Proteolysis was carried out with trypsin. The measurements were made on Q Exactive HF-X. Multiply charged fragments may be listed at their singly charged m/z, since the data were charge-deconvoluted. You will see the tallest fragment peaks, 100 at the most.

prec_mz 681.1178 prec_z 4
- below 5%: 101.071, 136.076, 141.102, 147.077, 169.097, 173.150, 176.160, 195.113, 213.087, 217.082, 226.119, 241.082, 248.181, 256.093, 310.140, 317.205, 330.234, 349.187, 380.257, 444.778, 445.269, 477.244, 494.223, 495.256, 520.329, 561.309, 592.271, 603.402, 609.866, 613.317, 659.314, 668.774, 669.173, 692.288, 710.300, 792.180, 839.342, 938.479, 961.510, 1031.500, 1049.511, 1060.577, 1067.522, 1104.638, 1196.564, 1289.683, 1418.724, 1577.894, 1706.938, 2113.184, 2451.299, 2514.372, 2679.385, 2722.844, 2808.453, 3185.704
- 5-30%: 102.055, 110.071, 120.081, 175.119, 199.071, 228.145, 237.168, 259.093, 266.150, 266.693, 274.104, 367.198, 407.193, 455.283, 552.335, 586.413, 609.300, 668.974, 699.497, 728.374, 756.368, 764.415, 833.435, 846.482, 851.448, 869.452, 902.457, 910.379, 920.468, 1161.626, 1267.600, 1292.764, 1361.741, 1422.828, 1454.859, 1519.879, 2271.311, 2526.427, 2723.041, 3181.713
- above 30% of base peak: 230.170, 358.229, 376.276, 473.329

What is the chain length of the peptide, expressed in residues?
The peptide has 21 residues.

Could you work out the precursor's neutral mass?
2720.442 Da [(m/z − 1.00728) × 4].

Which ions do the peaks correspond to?
y1 +K(tmt) at 376.276; y2 +P at 473.329; y2^2 at 237.168; y3 +I at 586.413; y4 +I at 699.497; y11 at 1454.859; b1 +(tmt)-Q at 358.229; b2 +P at 455.283; b3 +P at 552.335; b5 +PD at 764.415; b6 +S at 851.448; b7 +S at 938.479; b8 +E at 1067.522; b9 +E at 1196.564; b10 +A at 1267.600; b6-H2O at 833.435; b7-H2O at 920.468; b8-H2O at 1049.511; a1 at 330.234; internal AP-CO at 141.102; internal AP at 169.097; internal PP at 195.113; internal SE-H2O at 199.071; internal PD at 213.087; internal SE at 217.082; internal EE-H2O at 241.082; internal EE at 259.093; internal APP at 266.150; internal PPD at 310.140; internal PPAT at 367.198; internal PPPD at 407.193; internal PPPDS at 494.223; internal PPATQ at 495.256; internal PPATQN at 609.300; internal PATQNF at 659.314; Q immonium at 101.071; E immonium at 102.055; F immonium at 120.081; tag ion at 230.170

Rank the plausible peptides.
1. (tmt)-QPPPDSSEEAPPATQNFIIPK(tmt), probability 0.99